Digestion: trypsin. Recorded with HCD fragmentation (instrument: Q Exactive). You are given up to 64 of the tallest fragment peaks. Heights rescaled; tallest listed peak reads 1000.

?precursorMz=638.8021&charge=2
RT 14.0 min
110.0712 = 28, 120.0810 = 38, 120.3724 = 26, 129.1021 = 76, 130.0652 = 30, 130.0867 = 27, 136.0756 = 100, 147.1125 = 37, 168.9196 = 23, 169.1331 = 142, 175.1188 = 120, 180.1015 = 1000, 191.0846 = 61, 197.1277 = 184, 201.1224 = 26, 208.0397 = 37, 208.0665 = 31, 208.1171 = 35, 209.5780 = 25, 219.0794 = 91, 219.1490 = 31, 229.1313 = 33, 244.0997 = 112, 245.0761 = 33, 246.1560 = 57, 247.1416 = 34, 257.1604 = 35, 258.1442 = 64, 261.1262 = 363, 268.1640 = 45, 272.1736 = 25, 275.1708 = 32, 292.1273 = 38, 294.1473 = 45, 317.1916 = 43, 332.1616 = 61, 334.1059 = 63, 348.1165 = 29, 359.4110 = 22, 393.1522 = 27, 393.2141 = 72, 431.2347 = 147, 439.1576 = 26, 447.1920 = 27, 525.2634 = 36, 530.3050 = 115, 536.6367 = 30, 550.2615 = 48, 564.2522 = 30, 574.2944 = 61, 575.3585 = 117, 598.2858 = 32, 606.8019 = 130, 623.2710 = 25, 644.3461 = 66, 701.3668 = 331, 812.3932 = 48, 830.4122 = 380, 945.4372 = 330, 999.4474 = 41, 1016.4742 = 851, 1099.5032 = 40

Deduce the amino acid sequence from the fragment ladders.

The 2+ precursor at m/z 638.8021 corresponds to a neutral mass of 1275.590 Da.

y ions read from the C-terminal end; the starting point is water plus a proton (19.018):
y1 175.1188: +156.1010 = R
y2 246.1560: +71.0372 = A
y3 317.1916: +71.0356 = A
y4 431.2347: +114.0431 = N
y5 530.3050: +99.0703 = V
y6 644.3461: +114.0411 = N
y7 701.3668: +57.0207 = G
y8 830.4122: +129.0454 = E
y9 945.4372: +115.0250 = D
y10 1016.4742: +71.0370 = A
From the last y ion to the whole peptide (MH+): 260.12 = a gap consistent with L/I + M(+15.99), or P + Y

Stepping through the b ions from the N-terminus, beginning from a proton (1.007):
b2 261.1262: +260.1189 = a gap consistent with L/I + M(+15.99), or P + Y
b3 332.1616: +71.0354 = A
b4 447.1920: +115.0304 = D

From these steps alone: [260.1189 Da]ADEGNVNAAR.

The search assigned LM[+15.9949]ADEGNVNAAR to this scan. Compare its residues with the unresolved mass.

Gap 260.1189 -> LM[+15.9949] (260.119)
Whole peptide: calculated 1275.588 Da, measured 1275.590.

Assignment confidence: 0.99
Matched peaks: y1 = 175.1188, y2 = 246.1560, y3 = 317.1916, y4 = 431.2347, y5 = 530.3050, y6 = 644.3461, y7 = 701.3668, y8 = 830.4122, y9 = 945.4372, y10 = 1016.4742, b2 = 261.1262, b3 = 332.1616, b4 = 447.1920, y2-NH3 = 229.1313, y8-H2O = 812.3932, y10-NH3 = 999.4474, b2-CH4SO = 197.1277, b3-CH4SO = 268.1640, precursor-CH4SO^2 = 606.8019, internal M[+15.9949]A-CO = 191.0846, internal M[+15.9949]A = 219.0794, internal DE = 245.0761, internal M[+15.9949]AD = 334.1059